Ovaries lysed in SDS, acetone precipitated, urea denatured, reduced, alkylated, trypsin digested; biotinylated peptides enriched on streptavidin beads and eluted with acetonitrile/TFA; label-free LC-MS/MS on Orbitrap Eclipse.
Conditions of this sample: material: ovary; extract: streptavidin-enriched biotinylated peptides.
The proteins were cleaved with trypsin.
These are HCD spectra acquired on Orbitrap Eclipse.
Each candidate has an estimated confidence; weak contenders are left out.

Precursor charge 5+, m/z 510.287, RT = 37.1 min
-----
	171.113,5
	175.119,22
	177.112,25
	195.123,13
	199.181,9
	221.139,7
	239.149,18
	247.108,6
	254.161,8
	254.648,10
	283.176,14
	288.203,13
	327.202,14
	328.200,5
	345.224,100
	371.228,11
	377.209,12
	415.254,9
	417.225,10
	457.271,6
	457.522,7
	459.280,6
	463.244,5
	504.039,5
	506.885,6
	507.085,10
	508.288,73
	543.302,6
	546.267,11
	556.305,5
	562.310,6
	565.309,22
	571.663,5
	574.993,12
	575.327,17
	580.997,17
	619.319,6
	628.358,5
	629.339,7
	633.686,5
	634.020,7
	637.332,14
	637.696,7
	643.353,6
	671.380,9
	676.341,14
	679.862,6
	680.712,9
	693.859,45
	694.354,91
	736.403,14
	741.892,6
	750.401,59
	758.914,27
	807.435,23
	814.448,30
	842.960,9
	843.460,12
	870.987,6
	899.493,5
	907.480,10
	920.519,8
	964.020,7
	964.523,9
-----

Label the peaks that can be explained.
- y1, 175.119
- y2, 288.203
- y3, 345.224
- y4, 508.288
- y4++, 254.648
- y5, 637.332
- y6, 694.354
- y7, 807.435
- y8, 920.519
- b2, 254.161
- b3, 417.225
- b4, 546.267
- b9++, 565.309
- b9+++, 377.209
- b10++, 629.339
- b11++, 693.859
- b12++, 750.401
- b13++, 814.448
- b13+++, 543.302
- b14++, 870.987
- b14+++, 580.997
- b16+++, 637.696
- b17+++, 680.712
- y3-NH3, 328.200
- y5-H2O, 619.319
- y6-H2O, 676.341
- b9-H2O++, 556.305
- b12-NH3++, 741.892
- p-NH3^5, 506.885
- internal-IG, 171.113
- internal-ELK, 371.228
- p-NH3^5 iso1, 507.085

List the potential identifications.
RPYEKARLDQELKIIGEYGLR
Est. probability: 99%

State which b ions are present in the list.
b2, b3, b4, b9, b10, b11, b12, b13, b14, b16 and b17.